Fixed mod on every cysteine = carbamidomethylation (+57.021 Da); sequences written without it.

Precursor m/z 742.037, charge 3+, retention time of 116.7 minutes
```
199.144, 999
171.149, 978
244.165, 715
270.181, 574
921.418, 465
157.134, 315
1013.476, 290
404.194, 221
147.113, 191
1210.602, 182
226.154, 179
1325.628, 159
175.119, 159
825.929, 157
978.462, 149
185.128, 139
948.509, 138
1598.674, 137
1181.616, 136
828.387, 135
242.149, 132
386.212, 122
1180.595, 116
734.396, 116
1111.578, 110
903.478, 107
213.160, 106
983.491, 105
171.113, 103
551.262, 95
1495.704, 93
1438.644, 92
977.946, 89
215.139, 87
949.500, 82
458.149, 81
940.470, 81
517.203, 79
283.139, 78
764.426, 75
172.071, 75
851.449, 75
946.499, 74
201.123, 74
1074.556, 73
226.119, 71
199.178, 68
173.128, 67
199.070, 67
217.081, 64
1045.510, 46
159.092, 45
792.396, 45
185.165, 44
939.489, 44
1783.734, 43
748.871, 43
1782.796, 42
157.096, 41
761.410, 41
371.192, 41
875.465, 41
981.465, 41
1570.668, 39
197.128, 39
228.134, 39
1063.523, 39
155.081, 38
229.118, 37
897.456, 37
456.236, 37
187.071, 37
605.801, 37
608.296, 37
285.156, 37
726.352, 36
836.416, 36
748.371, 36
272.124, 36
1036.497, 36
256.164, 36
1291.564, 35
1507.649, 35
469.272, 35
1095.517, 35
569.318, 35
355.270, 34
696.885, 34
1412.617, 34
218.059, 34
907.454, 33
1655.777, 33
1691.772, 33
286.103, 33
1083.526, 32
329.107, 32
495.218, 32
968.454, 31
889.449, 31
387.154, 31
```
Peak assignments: 147.113: y1, 244.165: y2, 404.194: y3, 551.262: y4, 792.396: y6, 948.509: y7, 1063.523: y8, 1210.602: y9, 605.801: y9^2, 1325.628: y10, 748.371: y12^2, 1655.777: y13, 828.387: y13^2, 921.418: y15^2, 977.946: y16^2, 1013.476: y17^2, 199.144: b2, 270.181: b3, 226.154: y2-H2O, 1045.510: y8-H2O, 171.149: a2, 157.134: int AI-CO, 171.113: int VA, 185.128: int AI, 187.071: int GE, 201.123: int LD-CO, 218.059: int CG, 229.118: int LD, 242.149: int LQ, 371.192: int AIGE, 748.871: y12^2 iso1
ID: VVAIGECGLDFDRLQFCPK
Posterior probability: 99%
PTMs: only the fixed ones | Intensity explained: 60% | Bonds covered: 14 of 18 | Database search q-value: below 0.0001 | Residues whose order the peaks leave open: G5-E6, G8-L9, L14-Q15

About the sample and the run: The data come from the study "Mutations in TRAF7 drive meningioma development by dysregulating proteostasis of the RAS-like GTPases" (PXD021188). The sample was taken from Homo sapiens. The study asks how loss of the E3 ubiquitin ligase TRAF7, mutated in meningioma, rewires the proteome of primary meningeal cells. These shotgun proteome runs likely compare TRAF7 knockdown (shTRAF7) with GFP control knockdown (shGFP), in triplicate. Sample conditions: material: primary meningeal cells; extract: tryptic digest, total proteome. Protein cleavage by trypsin. The instrument used was Q Exactive HF.